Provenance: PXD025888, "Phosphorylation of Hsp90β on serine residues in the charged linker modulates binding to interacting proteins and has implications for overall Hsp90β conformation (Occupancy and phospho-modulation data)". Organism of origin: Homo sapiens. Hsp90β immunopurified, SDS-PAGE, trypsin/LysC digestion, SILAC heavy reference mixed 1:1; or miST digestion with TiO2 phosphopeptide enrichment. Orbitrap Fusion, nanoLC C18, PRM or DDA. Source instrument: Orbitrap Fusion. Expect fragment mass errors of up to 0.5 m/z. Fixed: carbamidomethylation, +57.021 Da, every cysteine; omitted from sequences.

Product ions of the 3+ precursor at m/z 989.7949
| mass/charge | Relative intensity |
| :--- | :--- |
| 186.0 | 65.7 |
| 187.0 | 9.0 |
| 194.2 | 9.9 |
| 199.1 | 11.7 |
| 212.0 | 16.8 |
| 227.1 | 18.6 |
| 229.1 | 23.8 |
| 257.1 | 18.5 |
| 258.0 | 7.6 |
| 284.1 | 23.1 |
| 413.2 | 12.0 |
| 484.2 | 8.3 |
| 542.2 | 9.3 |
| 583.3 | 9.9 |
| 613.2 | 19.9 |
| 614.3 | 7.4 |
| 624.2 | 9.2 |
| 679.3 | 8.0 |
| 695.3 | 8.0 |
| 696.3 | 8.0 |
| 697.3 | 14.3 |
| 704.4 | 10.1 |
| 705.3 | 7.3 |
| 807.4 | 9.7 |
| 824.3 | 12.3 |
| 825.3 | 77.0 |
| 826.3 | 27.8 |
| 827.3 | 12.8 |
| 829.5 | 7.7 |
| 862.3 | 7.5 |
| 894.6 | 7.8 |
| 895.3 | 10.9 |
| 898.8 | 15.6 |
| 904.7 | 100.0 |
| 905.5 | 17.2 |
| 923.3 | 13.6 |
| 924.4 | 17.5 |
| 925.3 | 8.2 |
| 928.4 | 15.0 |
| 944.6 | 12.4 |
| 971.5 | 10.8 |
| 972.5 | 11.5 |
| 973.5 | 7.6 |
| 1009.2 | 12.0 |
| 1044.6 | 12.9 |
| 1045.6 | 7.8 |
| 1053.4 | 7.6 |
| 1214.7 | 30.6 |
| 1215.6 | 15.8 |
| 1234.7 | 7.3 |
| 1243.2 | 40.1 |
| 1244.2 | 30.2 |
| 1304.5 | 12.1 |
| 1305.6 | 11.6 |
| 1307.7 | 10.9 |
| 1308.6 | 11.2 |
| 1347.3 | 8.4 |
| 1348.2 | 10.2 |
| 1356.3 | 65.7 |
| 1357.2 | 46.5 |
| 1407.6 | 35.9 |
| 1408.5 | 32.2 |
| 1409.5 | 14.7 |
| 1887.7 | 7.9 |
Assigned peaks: 186.0 (b3), 229.1 (a4), 257.1 (b4), 284.1 (y2), 413.2 (y3), 542.2 (y4), 613.2 (y5), 614.3 (y5 isotope), 807.4 (y7-H2O), 825.3 (y7), 826.3 (y7 isotope), 829.5 (b18++), 862.3 (b10-H2O), 895.3 (y16++), 904.7 (y25+++), 924.4 (y8), 925.3 (y8 isotope), 928.4 (y26+++), 944.6 (y17++), 1009.2 (y18++), 1044.6 (y19++), 1053.4 (y9), 1214.7 (y22++), 1243.2 (y23++), 1307.7 (y24++), 1347.3 (y25-H2O++), 1356.3 (y25++), 1407.6 (y12), 1408.5 (y12 isotope), 1887.7 (y17)
Likeliest peptide: GGAAPEGPNEAEVTSGK[+8.0142]PEQEVPDAEEEK[+8.0142], very high
Modifications: a heavy SILAC label on K17 and a heavy SILAC label on K29; Formula: C110[13C]12H191N29[15N]4O52; Theoretical neutral mass: 2966.3600 Da; Precursor mass error: +1.0 ppm; Explained intensity: 63%; Bonds covered: 18 of 28; Protein's organism: Homo sapiens; Order taken from the database: G1-A3, P8-E10, T14-K17, E19-Q20, P23-D24, E28-K29